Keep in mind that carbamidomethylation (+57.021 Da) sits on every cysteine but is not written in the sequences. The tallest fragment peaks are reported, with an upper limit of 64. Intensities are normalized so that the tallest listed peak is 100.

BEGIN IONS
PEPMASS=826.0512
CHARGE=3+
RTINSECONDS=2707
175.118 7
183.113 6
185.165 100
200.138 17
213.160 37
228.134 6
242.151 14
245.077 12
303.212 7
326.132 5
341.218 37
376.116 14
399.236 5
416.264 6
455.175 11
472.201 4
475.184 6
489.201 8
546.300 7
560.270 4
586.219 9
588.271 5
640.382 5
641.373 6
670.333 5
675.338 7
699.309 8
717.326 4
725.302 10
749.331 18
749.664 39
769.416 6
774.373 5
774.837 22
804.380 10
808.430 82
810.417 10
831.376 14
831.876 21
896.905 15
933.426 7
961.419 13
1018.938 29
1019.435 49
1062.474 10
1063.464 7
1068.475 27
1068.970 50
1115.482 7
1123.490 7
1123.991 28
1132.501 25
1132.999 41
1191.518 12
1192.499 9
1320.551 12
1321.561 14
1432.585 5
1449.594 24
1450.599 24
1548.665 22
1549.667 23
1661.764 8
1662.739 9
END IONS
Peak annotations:
mz,ion
303.212,y2
546.300,y4
675.338,y5
804.380,y6
933.426,y7
1062.474,y8
1191.518,y9
1320.551,y10
1449.594,y11
725.302,y11^2
1548.665,y12
774.837,y12^2
1661.764,y13
831.376,y13^2
896.905,y14^2
961.419,y15^2
1018.938,y16^2
1068.475,y17^2
1132.501,y18^2
213.160,b2
341.218,b3
1432.585,y11-NH3
1123.490,y18-H2O^2
1123.991,y18-NH3^2
185.165,a2
200.138,int. QV-CO
228.134,int. QV
242.151,int. IQ
245.077,int. DE
376.116,int. DEM
472.201,int. QVDE
475.184,int. VDEM
489.201,int. DEMI
831.876,y13^2 iso1
1019.435,y16^2 iso1
1068.970,y17^2 iso1
1132.999,y18^2 iso1
1321.561,y10 iso1
1450.599,y11 iso1
1549.667,y12 iso1
Sequence: VIQVDEMIVEEEEEEENERK [firm, 99%]
Monoisotopic mass: 2475.1323 Da; Explained intensity: 74%; Bond coverage: 16 of 19; From protein: Borealin (CDCA8, Q53HL2); Protein positions: 116-135; Taxon: Homo sapiens; Observed mass: 2475.132 Da; Order not shown by the fragments: V1-I2, N17-E18, R19-K20

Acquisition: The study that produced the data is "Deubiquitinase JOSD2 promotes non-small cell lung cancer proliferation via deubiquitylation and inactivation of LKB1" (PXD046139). Sample organism: Homo sapiens. The study asks how the deubiquitinase JOSD2 promotes non-small cell lung cancer growth, and it identifies LKB1 as a substrate whose kinase activity JOSD2 suppresses. Experimental condition: material: cell lysate affinity pull-down. The digest was prepared with trypsin. MS/MS on Q Exactive Plus, fragmentation by HCD.